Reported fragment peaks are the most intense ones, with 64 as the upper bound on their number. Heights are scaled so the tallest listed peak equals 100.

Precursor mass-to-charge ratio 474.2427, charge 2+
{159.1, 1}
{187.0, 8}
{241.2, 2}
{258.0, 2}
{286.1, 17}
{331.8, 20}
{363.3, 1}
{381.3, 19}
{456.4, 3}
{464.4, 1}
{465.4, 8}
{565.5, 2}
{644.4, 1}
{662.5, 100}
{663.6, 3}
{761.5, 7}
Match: GEVPTTTSR
How sure: 99%
Chemical formula: C38H66N12O16
Calculated mass: 946.4720 Da
Precursor error: -1.2 ppm
Share of listed intensity explained: 97%
Bonds covered: 3 of 8
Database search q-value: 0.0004
Order not fixed by the main ion series: G1-E2, P4-T6, T7-R9
Peak labels: y3 +TSR (363.3) | y6 +PTT (662.5) | y6 2+ (331.8) | y7 +V (761.5) | y7 2+ (381.3) | b2 +GE (187.0) | b3 +V (286.1) | y6-H2O (644.4) | a2 (159.1) | a5 (456.4) | prec-H2O 2+ (465.4) | y6 13C (663.6)

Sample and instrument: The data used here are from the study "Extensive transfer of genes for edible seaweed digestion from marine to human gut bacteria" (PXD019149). Derived from Bacteroides thetaiotaomicron. Bacteroides thetaiotaomicron strain 3731 was grown on seaweed-derived carrageenan or galactose as the sole carbon source, in triplicate. Soluble, secreted and membrane proteomes were enriched and analysed by LC-MS/MS to find proteins used in seaweed polysaccharide degradation. Cells harvested in mid-exponential phase; soluble proteome by sonication, then SDS-PAGE with 10 gel slices and trypsin digestion; nano-UPLC C18 reversed-phase on LTQ-Orbitrap. Sample conditions: strain: 3731. The enzyme used for digestion was trypsin. Instrument: LTQ Orbitrap Classic; fragmentation: CID. Fragment masses are of low resolution, good to about 0.5 m/z.